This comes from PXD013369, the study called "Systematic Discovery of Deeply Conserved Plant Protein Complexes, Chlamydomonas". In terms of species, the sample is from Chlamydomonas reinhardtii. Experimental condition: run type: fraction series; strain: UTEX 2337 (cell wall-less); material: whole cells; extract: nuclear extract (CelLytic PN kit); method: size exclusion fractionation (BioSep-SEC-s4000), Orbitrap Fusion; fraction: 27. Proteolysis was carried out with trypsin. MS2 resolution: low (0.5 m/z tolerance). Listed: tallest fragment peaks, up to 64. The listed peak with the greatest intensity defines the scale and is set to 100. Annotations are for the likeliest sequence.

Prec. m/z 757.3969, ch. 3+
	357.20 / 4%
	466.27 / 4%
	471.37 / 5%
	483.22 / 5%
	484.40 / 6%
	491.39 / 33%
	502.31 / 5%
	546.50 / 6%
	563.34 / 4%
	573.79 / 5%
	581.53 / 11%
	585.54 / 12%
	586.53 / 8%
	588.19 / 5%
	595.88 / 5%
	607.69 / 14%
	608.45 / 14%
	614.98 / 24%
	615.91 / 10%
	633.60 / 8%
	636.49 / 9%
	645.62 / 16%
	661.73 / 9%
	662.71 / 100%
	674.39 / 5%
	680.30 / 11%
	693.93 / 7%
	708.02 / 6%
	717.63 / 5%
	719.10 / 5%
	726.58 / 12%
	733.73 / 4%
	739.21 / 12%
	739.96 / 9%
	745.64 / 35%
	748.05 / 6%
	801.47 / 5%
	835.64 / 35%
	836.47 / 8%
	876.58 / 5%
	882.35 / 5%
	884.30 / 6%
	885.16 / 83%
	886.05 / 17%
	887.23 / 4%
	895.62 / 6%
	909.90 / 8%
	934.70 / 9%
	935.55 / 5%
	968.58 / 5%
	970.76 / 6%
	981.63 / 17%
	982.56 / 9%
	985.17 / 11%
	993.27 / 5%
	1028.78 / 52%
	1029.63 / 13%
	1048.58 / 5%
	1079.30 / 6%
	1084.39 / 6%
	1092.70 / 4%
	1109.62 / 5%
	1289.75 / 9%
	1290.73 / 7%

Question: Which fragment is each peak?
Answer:
- y17^2+, 885.16
- y20^2+, 1028.78
- y16^2+, 835.64
- y10^2+, 491.39
- y10, 981.63
- b12^2+, 645.62
- y14^2+, 726.58
- b11^2+, 581.53
- y19^2+, 985.17
- y10 M+1, 982.56
- b12, 1289.75
- y18^2+, 934.70
- y13^2+, 661.73
- b12-18^2+, 636.49
- y12^2+, 633.60
- b13^2+, 693.93
- b12 M+1, 1290.73
- y9, 884.30
- b19^2+, 970.76
- y21^2+, 1079.30
- b5, 502.31
- b8-18, 801.47
- y6, 588.19
- y11, 1109.62

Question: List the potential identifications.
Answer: LTSTVVFAEGRQPPAQGAEPSK
Reliability: near certain

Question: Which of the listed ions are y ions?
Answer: y6, y9, y10, y11, y12, y13, y14, y16, y17, y18, y19, y20 and y21.

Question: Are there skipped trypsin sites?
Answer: n = 1; after R11.